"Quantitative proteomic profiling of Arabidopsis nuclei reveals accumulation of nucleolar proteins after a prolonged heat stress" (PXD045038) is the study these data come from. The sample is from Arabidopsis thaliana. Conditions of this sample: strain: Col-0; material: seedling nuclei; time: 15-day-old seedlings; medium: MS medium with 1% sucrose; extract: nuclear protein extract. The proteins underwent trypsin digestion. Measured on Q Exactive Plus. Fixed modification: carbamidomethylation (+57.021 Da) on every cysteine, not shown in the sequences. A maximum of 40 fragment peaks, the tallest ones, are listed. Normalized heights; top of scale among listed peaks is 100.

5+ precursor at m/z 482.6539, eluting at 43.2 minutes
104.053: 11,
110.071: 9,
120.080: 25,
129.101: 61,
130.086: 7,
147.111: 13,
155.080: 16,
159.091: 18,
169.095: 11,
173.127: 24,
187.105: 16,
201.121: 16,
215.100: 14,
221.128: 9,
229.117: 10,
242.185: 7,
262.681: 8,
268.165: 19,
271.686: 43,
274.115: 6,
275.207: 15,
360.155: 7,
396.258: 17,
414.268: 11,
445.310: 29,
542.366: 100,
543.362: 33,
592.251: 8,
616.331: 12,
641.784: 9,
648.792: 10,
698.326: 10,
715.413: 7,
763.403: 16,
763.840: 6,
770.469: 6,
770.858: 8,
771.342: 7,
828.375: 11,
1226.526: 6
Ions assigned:
147.111	y1
275.207	y2
445.310	y4
542.366	y5
271.686	y5^2+
770.469	y7
215.100	b2
641.784	b11^2+
698.326	b12^2+
763.840	b13^2+
129.101	y1-H2O
130.086	y1-NH3
187.105	a2
155.080	PG internal
201.121	LD-CO internal
229.117	LD internal
242.185	LK internal
268.165	IPG internal
360.155	MLD internal
396.258	PGLK internal
104.053	imm(M)
110.071	imm(H)
159.091	imm(W)
Likeliest peptide: VDWKETAEGHEIMLDIPGLKK - probable, 90%
Modified residues: none
Chemical formula: C108H173N27O33S
Mass error: -3.3 ppm
Explained intensity: 68%
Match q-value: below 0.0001
Order not shown by the fragments: V1-D2, W3-E11, D15-I16, G18-L19